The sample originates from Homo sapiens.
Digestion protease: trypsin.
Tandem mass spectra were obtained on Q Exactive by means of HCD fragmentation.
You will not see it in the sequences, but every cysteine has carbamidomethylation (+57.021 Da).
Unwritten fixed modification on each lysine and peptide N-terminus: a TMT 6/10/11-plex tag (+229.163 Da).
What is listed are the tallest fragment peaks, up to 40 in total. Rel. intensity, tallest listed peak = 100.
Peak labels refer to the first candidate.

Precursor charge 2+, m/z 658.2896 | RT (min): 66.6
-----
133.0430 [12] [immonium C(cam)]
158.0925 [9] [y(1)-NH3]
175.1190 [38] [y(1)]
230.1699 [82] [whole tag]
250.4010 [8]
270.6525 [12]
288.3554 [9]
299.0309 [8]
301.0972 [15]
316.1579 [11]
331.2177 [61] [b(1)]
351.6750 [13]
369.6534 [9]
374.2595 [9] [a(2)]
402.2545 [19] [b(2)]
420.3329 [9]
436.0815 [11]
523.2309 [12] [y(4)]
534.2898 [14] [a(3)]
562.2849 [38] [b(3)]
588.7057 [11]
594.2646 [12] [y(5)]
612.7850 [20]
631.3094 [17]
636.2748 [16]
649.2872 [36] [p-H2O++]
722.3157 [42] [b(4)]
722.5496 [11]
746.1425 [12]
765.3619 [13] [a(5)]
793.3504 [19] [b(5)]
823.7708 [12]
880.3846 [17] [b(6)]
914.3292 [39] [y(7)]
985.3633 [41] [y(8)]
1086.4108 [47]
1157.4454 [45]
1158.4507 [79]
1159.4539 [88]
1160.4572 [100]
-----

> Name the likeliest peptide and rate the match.
TACCASCTR 99%